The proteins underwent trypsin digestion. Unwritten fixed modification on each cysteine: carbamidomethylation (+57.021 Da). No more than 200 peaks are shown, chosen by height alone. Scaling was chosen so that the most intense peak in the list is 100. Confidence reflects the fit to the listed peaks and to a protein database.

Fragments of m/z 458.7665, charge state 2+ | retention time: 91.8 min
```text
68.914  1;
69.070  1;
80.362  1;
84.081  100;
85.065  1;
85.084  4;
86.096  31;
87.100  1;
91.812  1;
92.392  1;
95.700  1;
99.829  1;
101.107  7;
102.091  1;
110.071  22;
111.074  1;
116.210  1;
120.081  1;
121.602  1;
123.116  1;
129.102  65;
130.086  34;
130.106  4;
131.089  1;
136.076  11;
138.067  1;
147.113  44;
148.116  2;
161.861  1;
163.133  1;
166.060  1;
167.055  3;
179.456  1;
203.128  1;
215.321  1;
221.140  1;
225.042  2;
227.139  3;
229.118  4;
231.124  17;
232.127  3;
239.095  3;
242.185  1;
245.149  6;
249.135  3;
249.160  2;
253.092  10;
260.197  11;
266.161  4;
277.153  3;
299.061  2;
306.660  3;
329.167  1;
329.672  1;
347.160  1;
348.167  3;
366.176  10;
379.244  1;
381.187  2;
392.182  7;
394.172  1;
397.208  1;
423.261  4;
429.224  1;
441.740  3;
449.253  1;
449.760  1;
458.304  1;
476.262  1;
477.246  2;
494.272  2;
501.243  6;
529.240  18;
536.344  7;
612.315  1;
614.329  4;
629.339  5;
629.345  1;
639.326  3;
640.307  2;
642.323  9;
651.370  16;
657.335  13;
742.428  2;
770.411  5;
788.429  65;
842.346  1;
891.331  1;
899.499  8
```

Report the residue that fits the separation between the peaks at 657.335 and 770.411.
Spacing 113.076 -> leucine or isoleucine (L/I), residue mass 113.084.

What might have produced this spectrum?
  KHDLYIK	0.99

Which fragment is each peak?
  84.081 immonium K-NH3
  85.084 immonium K-NH3 isotope
  86.096 immonium L/I
  87.100 immonium L/I isotope
  101.107 a1
  110.071 immonium H
  111.074 immonium H isotope
  129.102 y1-H2O
  130.086 y1-NH3
  130.106 y1-H2O isotope
  131.089 y1-NH3 isotope
  136.076 immonium Y
  147.113 y1
  148.116 y1 isotope
  229.118 int(DL)
  242.185 y2-H2O
  249.135 b2-NH3
  249.160 int(LY-CO)
  253.092 int(HD)
  260.197 y2
  266.161 b2
  277.153 int(LY)
  329.167 b5++
  366.176 int(HDL)
  381.187 b3
  392.182 int(DLY)
  423.261 y3
  449.760 precursor-H2O++
  476.262 b4-H2O
  477.246 b4-NH3
  494.272 b4
  529.240 int(HDLY)
  536.344 y4
  629.339 a5
  639.326 b5-H2O
  640.307 b5-NH3
  651.370 y5
  657.335 b5
  742.428 a6
  770.411 b6
  788.429 y6

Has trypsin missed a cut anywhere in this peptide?
1, located after K1.